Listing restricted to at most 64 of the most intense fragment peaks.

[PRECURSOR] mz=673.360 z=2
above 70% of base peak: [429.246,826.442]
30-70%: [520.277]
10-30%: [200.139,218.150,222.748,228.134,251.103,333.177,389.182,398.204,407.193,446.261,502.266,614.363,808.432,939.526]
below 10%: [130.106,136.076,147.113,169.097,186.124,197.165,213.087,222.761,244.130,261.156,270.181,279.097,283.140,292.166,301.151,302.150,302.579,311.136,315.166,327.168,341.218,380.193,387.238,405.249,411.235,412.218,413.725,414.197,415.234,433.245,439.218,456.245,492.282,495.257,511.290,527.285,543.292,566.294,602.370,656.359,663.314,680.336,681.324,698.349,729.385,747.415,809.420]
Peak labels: 826.442 (y8), 429.246 (y4), 520.277 (b4), 614.363 (y6), 502.266 (b4-H2O), 251.103 (a2), 939.526 (y9), 398.204 (internal PDGK), 407.193 (b3), 389.182 (b3-H2O), 808.432 (y8-H2O), 809.420 (y8-NH3), 292.166 (internal YK), 283.140 (internal PAN), 261.156 (y2), 566.294 (internal PDGKPA), 411.235 (y4-H2O), 147.113 (y1), 301.151 (internal DGK), 405.249 (internal YKI), 186.124 (internal GK), 413.725 (y8++), 412.218 (y4-NH3), 492.282 (a4), 279.097 (b2), 213.087 (internal PD), 495.257 (internal PDGKP), 315.166 (y3-NH3), 169.097 (internal PA), 244.130 (y2-NH3), 729.385 (y7), 136.076 (immonium Y)
Best match: DYKIPDGKPANK (confident, 99%)
Modified residues: none; Elemental formula: C60H96N16O19; Theoretical neutral mass: 1344.7038 Da; Matched intensity: 69%; Bonds covered: 8 of 11; Precursor neutral mass: 1344.705 Da; Residues whose order the peaks leave open: D1-Y2, G7-K8, P9-A10

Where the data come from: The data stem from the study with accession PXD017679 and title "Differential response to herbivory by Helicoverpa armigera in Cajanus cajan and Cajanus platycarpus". Sample species: Cajanus cajan. Conditions of this sample: material: leaf. Enzymatic digestion was performed using trypsin. Tandem mass spectra were obtained on Q Exactive HF.